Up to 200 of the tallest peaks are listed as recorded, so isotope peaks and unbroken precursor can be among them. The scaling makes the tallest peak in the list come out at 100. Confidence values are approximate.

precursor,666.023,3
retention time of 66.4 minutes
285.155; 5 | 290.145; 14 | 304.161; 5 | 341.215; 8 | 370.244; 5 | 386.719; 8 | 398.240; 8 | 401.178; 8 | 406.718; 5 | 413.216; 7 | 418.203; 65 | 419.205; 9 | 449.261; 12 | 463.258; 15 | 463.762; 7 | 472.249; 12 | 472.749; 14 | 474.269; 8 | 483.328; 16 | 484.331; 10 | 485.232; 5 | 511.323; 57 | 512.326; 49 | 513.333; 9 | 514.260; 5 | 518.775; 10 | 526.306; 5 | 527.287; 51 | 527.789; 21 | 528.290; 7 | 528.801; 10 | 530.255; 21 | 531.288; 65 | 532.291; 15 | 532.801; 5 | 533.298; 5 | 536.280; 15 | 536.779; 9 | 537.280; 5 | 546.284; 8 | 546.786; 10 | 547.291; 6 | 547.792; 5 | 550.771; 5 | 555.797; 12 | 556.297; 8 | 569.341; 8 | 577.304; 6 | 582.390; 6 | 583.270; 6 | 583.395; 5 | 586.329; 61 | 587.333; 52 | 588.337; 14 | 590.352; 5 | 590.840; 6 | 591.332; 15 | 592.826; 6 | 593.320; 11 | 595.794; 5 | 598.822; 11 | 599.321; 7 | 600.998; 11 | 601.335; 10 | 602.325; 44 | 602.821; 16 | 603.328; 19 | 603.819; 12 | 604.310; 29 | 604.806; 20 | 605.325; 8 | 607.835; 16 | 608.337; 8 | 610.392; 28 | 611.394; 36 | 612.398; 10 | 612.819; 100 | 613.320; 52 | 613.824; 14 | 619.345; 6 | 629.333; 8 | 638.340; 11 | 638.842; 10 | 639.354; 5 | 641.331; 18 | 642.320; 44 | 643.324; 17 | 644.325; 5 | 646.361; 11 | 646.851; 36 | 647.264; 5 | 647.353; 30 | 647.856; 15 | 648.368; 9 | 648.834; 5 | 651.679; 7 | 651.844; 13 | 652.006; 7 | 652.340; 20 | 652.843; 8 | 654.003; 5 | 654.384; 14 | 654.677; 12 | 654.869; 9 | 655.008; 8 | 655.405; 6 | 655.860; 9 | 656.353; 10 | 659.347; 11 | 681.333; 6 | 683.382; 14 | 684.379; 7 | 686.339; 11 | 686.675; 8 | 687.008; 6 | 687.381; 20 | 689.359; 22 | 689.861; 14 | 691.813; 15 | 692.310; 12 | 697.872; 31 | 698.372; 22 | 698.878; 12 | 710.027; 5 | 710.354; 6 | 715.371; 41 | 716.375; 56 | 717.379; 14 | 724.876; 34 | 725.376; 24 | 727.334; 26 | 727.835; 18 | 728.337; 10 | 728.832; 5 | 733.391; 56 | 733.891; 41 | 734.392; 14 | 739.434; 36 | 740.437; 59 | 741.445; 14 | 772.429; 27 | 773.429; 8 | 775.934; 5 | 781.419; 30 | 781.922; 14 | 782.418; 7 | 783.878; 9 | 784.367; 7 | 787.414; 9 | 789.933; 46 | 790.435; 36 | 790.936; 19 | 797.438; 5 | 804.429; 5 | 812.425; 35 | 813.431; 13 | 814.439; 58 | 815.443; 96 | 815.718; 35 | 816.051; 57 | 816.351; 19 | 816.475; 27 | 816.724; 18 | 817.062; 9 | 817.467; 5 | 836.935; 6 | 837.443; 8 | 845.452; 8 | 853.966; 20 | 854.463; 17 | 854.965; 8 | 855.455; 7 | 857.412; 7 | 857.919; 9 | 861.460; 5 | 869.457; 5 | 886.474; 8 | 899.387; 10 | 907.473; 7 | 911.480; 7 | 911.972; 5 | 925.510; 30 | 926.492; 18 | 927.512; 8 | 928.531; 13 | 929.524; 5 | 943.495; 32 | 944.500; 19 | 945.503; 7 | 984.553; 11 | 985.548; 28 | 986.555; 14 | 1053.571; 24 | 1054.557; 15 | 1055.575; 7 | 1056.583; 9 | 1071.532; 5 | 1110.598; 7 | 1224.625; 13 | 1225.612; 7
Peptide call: ALDRINELQGNIGAIQDR
How sure: almost certain, 99%
Alternative assignments: none
Mods: none
Formula: C83H142N28O29
Backbone bonds with an ion: 13 of 17
Assignments:
m/z 285.155: internal GNI
m/z 290.145: y2
m/z 386.719: y7++
m/z 401.178: y3-NH3
m/z 406.718: b7++
m/z 413.216: internal LQGN
m/z 418.203: y3
m/z 419.205: y3 iso1
m/z 463.258: b8++
m/z 463.762: b8++ iso1
m/z 472.249: y9++
m/z 472.749: y9++ iso1
m/z 485.232: internal NELQ
m/z 514.260: y4-NH3
m/z 518.775: b9-NH3++
m/z 527.287: b9++
m/z 527.789: b9++ iso1
m/z 528.290: b9++ iso2
m/z 531.288: y4
m/z 532.291: y4 iso1
m/z 533.298: y4 iso2
m/z 536.280: y10++
m/z 536.779: y10++ iso1
m/z 537.280: y10++ iso2
m/z 555.797: b10++
m/z 556.297: b10++ iso1
m/z 569.341: b5
m/z 592.826: y11++
m/z 602.325: y5
m/z 603.328: y5 iso1
m/z 604.310: b11-NH3++
m/z 604.806: b11-NH3++ iso1
m/z 612.819: b11++
m/z 613.320: b11++ iso1
m/z 613.824: b11++ iso2
m/z 641.331: y6-H2O
m/z 642.320: y6-NH3
m/z 643.324: y6-NH3 iso1
m/z 644.325: y6-NH3 iso2
m/z 648.834: y12-NH3++
m/z 659.347: y6
m/z 683.382: b6
m/z 684.379: b6 iso1
m/z 689.359: b13-NH3++
m/z 689.861: b13-NH3++ iso1
m/z 697.872: b13++
m/z 698.372: b13++ iso1
m/z 698.878: b13++ iso2
m/z 724.876: b14-NH3++
m/z 725.376: b14-NH3++ iso1
m/z 733.391: b14++
m/z 733.891: b14++ iso1
m/z 734.392: b14++ iso2
m/z 772.429: y7
m/z 773.429: y7 iso1
m/z 781.419: b15-NH3++
m/z 781.922: b15-NH3++ iso1
m/z 782.418: b15-NH3++ iso2
m/z 789.933: b15++
m/z 790.435: b15++ iso1
m/z 790.936: b15++ iso2
m/z 812.425: b7
m/z 813.431: b7 iso1
m/z 845.452: b16-NH3++
m/z 853.966: b16++
m/z 854.463: b16++ iso1
m/z 854.965: b16++ iso2
m/z 886.474: y8
m/z 911.480: b17++
m/z 925.510: b8
m/z 943.495: y9
m/z 944.500: y9 iso1
m/z 945.503: y9 iso2
m/z 1053.571: b9
m/z 1110.598: b10
m/z 1224.625: b11

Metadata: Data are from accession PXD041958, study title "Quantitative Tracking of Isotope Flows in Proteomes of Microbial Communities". Sample conditions: organism: acid mine drainage microbial community; material: biofilm; time: time point 0; setting: laboratory bioreactor, 40 °C, aerobic. Digest: trypsin. MS/MS on LTQ Orbitrap Velos, fragmentation by CID.